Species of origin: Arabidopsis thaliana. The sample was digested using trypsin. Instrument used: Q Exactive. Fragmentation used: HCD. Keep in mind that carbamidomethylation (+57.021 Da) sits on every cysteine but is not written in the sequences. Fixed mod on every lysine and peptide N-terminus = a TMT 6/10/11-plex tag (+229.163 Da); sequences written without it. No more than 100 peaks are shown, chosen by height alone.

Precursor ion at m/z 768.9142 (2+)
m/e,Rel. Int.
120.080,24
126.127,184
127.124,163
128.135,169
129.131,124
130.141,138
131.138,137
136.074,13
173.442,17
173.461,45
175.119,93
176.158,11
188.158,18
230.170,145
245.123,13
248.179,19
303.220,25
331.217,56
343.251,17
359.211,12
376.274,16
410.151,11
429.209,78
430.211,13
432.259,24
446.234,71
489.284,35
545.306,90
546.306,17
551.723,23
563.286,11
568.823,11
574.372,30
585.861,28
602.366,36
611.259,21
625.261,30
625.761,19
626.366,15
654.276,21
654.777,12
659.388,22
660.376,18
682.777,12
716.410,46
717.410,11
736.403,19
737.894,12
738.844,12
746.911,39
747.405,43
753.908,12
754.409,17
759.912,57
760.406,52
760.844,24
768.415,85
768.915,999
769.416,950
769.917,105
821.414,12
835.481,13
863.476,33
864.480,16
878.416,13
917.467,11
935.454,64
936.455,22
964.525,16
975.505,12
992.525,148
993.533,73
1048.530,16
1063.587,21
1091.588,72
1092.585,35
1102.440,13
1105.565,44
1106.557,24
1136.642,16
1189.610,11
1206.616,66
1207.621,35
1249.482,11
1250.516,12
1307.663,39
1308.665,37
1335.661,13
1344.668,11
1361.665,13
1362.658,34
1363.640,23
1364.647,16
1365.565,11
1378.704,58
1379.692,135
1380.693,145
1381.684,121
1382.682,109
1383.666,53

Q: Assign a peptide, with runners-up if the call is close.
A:
- TTGLGGFEVPSSR, 99%

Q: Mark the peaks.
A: imm(F) = 120.08 | reporter = 126.13 | reporter = 127.12 | reporter = 128.14 | reporter = 129.13 | reporter = 130.14 | reporter = 131.14 | y1 = 175.12 | intact tag = 230.17 | y2-NH3 = 245.12 | a1 = 303.22 | b1 = 331.22 | y4-NH3 = 429.21 | y4-NH3 isotope = 430.21 | b2 = 432.26 | y4 = 446.23 | b3 = 489.28 | y5 = 545.31 | y5 isotope = 546.31 | a4 = 574.37 | b4 = 602.37 | b5 = 659.39 | b6 = 716.41 | b6 isotope = 717.41 | p-H2O++ = 759.91 | p++ = 768.92 | p++ isotope = 769.42 | p++ 2nd isotope = 769.92 | y7 = 821.41 | a7 = 835.48 | b7 = 863.48 | b7 isotope = 864.48 | y9 = 935.45 | y9 isotope = 936.46 | a8 = 964.53 | b8 = 992.53 | b8 isotope = 993.53 | y10 = 1048.53 | a9 = 1063.59 | b9 = 1091.59 | b9 isotope = 1092.59 | y11 = 1105.57 | y12 = 1206.62 | y12 isotope = 1207.62

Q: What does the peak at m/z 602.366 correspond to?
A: m/z 602.366 is identified as b4, representing the first 4 residues (TTGL), charge 1+.

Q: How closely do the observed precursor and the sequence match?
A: theoretical_mz=768.9146; error=-0.5 ppm.

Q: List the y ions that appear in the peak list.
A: y1, y4, y5, y7, y9, y10, y11 and y12.

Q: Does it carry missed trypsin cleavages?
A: Zero missed sites.